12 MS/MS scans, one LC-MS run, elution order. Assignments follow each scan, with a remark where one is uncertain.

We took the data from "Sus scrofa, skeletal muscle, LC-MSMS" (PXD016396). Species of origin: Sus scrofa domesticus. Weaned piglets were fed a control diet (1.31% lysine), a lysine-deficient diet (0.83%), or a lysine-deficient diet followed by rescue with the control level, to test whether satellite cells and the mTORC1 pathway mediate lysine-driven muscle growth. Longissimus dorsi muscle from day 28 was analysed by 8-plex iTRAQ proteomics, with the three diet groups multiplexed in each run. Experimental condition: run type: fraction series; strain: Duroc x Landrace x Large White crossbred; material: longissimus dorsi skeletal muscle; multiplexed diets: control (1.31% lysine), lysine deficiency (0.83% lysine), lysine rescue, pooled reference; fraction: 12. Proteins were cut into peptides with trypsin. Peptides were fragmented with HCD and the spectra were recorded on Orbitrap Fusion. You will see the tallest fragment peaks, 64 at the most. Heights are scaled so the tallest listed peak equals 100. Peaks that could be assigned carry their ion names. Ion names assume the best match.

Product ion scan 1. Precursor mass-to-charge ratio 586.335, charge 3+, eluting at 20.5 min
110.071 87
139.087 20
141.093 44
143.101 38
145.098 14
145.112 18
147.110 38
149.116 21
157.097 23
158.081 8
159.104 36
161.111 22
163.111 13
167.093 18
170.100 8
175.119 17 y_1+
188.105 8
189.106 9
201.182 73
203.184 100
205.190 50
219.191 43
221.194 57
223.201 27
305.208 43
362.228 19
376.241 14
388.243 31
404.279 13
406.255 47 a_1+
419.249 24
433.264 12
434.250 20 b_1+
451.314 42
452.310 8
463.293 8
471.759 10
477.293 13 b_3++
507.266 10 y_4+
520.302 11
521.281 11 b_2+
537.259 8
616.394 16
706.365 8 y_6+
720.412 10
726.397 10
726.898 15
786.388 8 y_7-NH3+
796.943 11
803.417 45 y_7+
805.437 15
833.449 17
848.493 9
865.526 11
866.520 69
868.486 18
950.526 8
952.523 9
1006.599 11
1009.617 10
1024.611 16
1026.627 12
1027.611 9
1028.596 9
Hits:
* [iTRAQ8plex]-ESK[iTRAQ8plex]PAQGQFR at M+1 (0.75)
* other (0.25)
Observed mass: 1755.983 Da (M+1 peak)

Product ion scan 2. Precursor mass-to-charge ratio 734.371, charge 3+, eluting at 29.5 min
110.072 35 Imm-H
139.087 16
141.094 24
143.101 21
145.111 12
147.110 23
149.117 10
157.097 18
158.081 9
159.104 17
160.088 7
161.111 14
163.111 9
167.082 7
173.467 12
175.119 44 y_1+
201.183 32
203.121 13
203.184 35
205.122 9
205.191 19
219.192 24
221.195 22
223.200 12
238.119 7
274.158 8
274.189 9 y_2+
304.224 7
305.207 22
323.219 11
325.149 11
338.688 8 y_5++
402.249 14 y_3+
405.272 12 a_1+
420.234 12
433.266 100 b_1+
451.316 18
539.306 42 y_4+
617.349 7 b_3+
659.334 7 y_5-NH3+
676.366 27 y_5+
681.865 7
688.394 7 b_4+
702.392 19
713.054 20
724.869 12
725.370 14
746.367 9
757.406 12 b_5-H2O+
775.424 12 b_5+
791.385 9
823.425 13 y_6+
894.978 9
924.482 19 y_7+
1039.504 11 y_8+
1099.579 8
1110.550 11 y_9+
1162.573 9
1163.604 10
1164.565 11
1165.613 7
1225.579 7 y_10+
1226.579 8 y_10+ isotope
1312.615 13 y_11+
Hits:
* [iTRAQ8plex]-QPSASLSDADTFHHQVR at M+1 (0.99)
Elemental formula: C87[13C]7H146N29[15N]O31; Calculated mass: 2199.0975 Da; Share of listed intensity explained: 41%; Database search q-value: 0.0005; Observed mass: 2200.091 Da (M+1 peak); Order taken from the database: P2-S3

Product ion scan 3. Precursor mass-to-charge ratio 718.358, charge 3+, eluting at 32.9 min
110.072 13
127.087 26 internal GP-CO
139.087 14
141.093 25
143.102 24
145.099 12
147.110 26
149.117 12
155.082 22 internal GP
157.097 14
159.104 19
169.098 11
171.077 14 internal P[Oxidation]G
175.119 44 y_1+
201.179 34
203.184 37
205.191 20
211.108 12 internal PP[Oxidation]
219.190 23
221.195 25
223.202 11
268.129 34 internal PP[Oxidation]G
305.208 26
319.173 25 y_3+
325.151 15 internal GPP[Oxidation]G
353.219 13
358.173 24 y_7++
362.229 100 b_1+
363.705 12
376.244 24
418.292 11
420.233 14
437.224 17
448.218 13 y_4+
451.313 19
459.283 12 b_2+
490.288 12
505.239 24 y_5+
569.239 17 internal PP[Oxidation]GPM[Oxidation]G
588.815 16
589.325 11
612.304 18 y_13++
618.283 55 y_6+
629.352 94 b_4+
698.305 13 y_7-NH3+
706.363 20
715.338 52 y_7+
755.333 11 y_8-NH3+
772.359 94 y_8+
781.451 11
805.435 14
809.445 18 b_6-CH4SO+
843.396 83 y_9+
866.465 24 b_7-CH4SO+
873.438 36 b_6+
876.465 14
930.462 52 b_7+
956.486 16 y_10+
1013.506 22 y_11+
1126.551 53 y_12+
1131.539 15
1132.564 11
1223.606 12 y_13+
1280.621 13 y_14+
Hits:
* [iTRAQ8plex]-GPP[Oxidation]GPM[Oxidation]GPP[Oxidation]GLAGPP[Oxidation]GESGR (0.50)
* [iTRAQ8plex]-GPP[Oxidation]GP[Oxidation]MGPP[Oxidation]GLAGPP[Oxidation]GESGR (0.20)
* other (0.30)
The doubt is over which residue is modified.
Observed mass: 2152.052 Da

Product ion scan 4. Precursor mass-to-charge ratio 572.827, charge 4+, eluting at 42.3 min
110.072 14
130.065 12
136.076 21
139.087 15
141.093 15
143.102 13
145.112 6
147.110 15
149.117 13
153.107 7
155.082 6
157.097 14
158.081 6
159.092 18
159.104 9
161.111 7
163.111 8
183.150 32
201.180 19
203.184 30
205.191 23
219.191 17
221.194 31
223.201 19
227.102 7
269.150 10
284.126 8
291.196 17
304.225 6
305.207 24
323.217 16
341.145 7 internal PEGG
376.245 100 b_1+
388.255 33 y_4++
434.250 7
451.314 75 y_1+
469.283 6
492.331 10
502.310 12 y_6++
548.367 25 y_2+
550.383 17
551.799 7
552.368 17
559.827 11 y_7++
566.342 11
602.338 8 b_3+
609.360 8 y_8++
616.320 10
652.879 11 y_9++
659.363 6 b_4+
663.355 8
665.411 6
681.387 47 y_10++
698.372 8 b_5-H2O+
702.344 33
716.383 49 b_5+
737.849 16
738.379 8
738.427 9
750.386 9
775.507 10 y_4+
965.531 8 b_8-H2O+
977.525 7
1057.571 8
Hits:
* [iTRAQ8plex]-APEGGPIGSVDLDARPK[iTRAQ8plex] at M+1 (0.99)
Elemental formula: C86[13C]14H167N27[15N]2O31; Calculated mass: 2286.2793 Da; Share of listed intensity explained: 39%; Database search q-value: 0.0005; Observed mass: 2287.279 Da (M+1 peak); Order taken from the database: P2-E3, P6-I7, L12-D13, A14-R15

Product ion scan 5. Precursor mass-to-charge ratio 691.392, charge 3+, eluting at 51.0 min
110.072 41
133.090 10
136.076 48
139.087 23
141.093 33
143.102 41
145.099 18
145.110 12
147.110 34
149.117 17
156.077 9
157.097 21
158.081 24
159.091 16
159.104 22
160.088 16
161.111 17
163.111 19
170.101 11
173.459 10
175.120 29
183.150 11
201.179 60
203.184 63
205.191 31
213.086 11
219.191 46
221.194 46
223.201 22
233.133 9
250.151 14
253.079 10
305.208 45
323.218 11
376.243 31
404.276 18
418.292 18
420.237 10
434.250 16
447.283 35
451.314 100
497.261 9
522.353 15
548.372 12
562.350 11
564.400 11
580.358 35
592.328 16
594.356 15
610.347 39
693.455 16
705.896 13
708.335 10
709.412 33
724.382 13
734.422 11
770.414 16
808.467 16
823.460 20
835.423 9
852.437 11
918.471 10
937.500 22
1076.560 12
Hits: no peptide assigned
Observed mass: 2071.154 Da

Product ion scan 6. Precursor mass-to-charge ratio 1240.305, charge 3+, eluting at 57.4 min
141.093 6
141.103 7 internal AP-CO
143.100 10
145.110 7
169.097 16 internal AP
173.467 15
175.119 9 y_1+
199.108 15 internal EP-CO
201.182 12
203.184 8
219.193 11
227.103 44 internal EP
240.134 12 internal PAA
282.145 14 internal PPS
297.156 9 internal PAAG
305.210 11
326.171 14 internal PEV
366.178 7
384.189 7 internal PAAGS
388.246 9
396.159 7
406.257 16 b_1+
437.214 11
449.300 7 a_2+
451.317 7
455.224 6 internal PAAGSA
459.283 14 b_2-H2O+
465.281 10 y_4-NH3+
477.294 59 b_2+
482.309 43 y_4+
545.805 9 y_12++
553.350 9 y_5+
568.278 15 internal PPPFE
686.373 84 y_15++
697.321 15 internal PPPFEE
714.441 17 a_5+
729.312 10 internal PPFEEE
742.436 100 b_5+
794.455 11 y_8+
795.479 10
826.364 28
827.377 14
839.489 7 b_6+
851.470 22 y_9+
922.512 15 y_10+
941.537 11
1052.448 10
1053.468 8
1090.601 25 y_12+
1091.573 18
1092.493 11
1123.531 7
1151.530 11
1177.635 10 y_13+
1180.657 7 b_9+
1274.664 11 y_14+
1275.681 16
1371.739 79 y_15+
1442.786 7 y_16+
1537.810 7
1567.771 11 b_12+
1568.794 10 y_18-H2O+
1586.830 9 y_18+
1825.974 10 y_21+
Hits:
* [iTRAQ8plex]-TAPPAPPPFEEEPEVPAAGSAPPSPAAGPGSAPPLR at M+1 (0.99)
Elemental formula: C161[13C]7H257N42[15N]O52; Calculated mass: 3716.8993 Da; Share of listed intensity explained: 75%; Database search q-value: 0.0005; Observed mass: 3717.893 Da (M+1 peak); Order taken from the database: P3-A5, P7-F9, P13-V15, P16-A18, G19-S20, P25-A26, P29-S31, P33-L35

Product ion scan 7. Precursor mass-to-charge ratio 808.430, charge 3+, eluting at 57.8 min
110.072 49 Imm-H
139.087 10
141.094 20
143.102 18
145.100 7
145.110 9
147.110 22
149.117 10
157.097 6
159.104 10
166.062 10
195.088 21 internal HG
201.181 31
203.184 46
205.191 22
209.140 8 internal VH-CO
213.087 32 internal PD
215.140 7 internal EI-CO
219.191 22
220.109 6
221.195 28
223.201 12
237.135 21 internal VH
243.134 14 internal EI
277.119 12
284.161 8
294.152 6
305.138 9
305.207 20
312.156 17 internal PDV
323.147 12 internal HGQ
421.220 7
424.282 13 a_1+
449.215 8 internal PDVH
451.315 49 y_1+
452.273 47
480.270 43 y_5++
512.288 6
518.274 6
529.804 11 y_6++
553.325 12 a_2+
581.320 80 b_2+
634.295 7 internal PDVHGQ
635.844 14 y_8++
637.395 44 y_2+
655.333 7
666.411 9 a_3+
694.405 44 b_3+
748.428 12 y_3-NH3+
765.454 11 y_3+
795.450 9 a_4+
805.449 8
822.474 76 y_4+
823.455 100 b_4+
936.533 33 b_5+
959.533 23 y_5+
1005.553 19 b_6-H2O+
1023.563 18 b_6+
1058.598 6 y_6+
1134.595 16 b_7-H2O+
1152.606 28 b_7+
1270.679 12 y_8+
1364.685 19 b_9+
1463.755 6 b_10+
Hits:
* [iTRAQ8plex]-FEIELSEPDVHGQWK[iTRAQ8plex] at M+1 (0.99)
Elemental formula: C97[13C]14H168N26[15N]2O32; Calculated mass: 2421.2790 Da; Share of listed intensity explained: 68%; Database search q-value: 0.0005; Observed mass: 2422.268 Da (M+1 peak); Order taken from the database: F1-E2, P8-D9

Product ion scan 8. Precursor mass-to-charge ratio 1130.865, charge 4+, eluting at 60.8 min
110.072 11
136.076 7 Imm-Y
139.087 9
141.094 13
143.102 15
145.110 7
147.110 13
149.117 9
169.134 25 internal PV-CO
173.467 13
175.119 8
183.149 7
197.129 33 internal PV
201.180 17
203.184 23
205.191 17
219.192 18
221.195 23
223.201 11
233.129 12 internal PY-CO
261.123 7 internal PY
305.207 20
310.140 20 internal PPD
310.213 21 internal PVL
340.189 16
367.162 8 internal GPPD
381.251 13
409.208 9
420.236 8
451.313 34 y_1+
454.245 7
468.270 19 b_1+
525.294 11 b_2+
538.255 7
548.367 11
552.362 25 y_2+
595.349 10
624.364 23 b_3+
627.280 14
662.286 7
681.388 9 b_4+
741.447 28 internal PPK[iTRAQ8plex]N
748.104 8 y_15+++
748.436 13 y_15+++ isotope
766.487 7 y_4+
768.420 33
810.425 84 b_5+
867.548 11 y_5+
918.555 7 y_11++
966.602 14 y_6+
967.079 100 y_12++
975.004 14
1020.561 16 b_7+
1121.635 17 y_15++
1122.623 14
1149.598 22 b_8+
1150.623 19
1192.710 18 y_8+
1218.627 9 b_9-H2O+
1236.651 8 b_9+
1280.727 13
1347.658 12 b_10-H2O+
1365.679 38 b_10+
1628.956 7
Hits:
* [iTRAQ8plex]-YGVGEPLESEPVLAVDPYGPPDPPK[iTRAQ8plex]NPEVTTITK[iTRAQ8plex] at M+2 (0.99)
Elemental formula: C185[13C]21H325N46[15N]3O63; Calculated mass: 4517.4349 Da; Share of listed intensity explained: 60%; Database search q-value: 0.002; Observed mass: 4519.431 Da (M+2 peak); Order taken from the database: P6-L7, P11-G19, P20-D22, P24-N26, P27-E28, T31-I32

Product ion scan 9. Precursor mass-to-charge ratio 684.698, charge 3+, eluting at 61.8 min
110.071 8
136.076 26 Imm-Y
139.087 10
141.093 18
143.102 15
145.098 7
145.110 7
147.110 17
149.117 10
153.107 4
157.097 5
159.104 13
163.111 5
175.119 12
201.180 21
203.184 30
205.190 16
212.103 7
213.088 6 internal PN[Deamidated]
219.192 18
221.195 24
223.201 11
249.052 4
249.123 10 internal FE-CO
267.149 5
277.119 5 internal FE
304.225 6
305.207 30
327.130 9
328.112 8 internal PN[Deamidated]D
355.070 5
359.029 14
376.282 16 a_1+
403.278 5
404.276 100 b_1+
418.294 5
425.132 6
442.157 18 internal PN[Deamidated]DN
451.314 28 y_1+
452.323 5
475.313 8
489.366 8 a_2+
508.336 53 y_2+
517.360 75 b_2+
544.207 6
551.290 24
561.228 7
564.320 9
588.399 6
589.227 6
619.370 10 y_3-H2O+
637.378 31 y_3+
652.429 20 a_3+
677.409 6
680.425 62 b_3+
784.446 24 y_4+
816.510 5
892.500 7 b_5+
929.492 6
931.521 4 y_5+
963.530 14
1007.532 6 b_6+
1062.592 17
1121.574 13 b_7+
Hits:
* [iTRAQ8plex]-VLYPN[Deamidated]DNFFEGK[iTRAQ8plex] (0.95)
Elemental formula: C82[13C]14H142N20[15N]2O27; Calculated mass: 2051.0825 Da; Share of listed intensity explained: 53%; Observed mass: 2051.072 Da; Order taken from the database: P4-N5

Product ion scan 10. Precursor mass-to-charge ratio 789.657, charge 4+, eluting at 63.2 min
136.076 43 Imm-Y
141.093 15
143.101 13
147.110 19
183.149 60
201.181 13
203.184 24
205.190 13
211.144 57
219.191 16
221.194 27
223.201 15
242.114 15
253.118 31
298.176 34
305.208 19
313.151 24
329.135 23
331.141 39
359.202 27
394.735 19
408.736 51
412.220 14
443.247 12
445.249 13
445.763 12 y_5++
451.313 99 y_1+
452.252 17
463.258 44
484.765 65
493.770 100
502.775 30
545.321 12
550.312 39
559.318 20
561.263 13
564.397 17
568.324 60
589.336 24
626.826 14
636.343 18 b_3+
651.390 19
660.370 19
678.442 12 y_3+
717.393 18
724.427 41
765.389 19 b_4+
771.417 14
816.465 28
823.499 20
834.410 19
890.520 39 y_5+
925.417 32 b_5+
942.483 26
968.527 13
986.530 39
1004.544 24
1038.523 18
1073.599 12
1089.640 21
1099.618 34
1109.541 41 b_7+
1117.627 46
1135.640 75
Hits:
* [iTRAQ8plex]-TTEEC[Carbamidomethyl]LAYFGVSETTGLTPDQVK[iTRAQ8plex] at M+1 (0.90)
Elemental formula: C124[13C]14H220N32[15N]2O47S; Calculated mass: 3153.6001 Da; Share of listed intensity explained: 17%; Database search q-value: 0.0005; Observed mass: 3154.599 Da (M+1 peak); Order taken from the database: T1-E3, L6-A7, Y8-T18, P19-D20, Q21-V22

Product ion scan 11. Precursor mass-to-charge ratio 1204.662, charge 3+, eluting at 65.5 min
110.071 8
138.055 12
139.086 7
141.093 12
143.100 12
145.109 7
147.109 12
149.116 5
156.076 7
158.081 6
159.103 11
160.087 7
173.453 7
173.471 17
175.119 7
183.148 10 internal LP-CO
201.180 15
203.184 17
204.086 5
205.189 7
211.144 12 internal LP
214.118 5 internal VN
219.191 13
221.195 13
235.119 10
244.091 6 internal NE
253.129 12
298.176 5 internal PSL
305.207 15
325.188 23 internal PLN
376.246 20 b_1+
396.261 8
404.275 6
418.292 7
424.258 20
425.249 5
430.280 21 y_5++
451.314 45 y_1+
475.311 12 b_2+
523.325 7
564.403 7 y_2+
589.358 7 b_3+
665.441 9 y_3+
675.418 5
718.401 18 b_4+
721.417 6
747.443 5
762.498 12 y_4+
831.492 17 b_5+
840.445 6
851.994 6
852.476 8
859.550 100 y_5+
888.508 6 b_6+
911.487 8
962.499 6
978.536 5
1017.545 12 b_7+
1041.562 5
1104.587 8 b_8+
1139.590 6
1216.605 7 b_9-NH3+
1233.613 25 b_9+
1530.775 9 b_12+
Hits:
* [iTRAQ8plex]-AVNEIGESEPSLPLNVVIQDDEVPPTIK[iTRAQ8plex] at M+1 (0.90)
* [iTRAQ8plex]-AVNEIGESEPSLPLN[Deamidated]VVIQDDEVPPTIK[iTRAQ8plex] (0.05)
A deamidated peptide is hard to tell from a heavier isotope of the unmodified one.
Elemental formula: C146[13C]14H264N38[15N]2O53; Calculated mass: 3609.9603 Da; Share of listed intensity explained: 52%; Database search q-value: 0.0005; Observed mass: 3610.964 Da (M+1 peak); Order taken from the database: P10-L12, P13-V23

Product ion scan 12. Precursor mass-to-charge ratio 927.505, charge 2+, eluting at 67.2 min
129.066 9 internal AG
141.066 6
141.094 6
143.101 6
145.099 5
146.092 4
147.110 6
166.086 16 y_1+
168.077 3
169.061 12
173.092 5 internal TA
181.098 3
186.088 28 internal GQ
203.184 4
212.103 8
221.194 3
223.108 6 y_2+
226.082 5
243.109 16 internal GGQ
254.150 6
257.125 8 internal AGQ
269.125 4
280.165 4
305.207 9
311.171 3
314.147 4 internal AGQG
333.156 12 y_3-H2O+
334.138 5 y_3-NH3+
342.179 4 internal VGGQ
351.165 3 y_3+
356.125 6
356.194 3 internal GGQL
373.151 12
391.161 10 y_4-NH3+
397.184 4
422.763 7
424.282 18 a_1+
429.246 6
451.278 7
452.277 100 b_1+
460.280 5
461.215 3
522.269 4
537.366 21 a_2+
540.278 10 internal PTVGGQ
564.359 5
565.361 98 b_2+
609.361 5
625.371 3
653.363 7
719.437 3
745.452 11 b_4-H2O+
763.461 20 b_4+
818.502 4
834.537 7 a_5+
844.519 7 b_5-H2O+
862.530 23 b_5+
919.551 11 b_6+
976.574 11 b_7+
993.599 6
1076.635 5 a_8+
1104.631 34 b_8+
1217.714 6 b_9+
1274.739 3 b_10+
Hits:
* [iTRAQ8plex]-FLPTVGGQLGTAGQGF (0.99)
Elemental formula: C78[13C]7H132N21[15N]O24; Calculated mass: 1852.9990 Da; Share of listed intensity explained: 74%; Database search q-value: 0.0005; Organism: Sus scrofa; Observed mass: 1852.995 Da; Order taken from the database: P3-T4, T11-G13